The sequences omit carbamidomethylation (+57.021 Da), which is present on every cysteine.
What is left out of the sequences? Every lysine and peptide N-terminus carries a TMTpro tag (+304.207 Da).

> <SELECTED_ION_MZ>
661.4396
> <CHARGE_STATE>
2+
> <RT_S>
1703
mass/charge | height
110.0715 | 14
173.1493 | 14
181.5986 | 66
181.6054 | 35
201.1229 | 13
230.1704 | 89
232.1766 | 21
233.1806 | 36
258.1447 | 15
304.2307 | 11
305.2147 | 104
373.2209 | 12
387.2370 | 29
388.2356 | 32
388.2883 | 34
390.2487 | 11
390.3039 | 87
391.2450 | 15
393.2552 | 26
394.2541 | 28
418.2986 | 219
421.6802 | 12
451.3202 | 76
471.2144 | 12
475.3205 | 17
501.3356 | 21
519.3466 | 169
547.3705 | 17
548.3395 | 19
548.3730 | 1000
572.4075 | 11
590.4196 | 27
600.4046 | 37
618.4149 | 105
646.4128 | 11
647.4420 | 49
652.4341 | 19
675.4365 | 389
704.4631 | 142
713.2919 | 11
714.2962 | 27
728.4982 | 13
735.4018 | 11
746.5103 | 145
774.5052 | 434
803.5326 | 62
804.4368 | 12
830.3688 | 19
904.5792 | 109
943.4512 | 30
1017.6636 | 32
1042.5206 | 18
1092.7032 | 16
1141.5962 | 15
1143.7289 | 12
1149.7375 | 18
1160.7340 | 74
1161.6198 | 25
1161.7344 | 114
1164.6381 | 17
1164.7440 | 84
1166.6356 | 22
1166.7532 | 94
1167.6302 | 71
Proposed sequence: LTVGVPK, firm
Formula: C49[13C]14H110N10[15N]4O15 | Monoisotopic mass: 1320.8626 Da | Explained intensity: 71% | Observed mass: 1320.865 Da
Interpreted peaks: y1 (451.3202); y2 (548.3730); y3 (647.4420); y4 (704.4631); y5 (803.5326); y6 (904.5792); b1 (418.2986); b2 (519.3466); b3 (618.4149); b4 (675.4365); b5 (774.5052); b2-H2O (501.3356); b3-H2O (600.4046); a1 (390.3039); a3 (590.4196); a5 (746.5103); p-H2O 2+ (652.4341); int. TV (201.1229); int. TVG (258.1447); cleaved tag (305.2147)

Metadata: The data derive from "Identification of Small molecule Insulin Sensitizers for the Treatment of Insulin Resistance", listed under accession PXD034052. Source species: Mus musculus. Conditions of this sample: multiplex: pooled TMTpro-16plex channels of mixed experimental conditions. Digestion enzyme: trypsin. Data were collected with HCD fragmentation on Orbitrap Eclipse.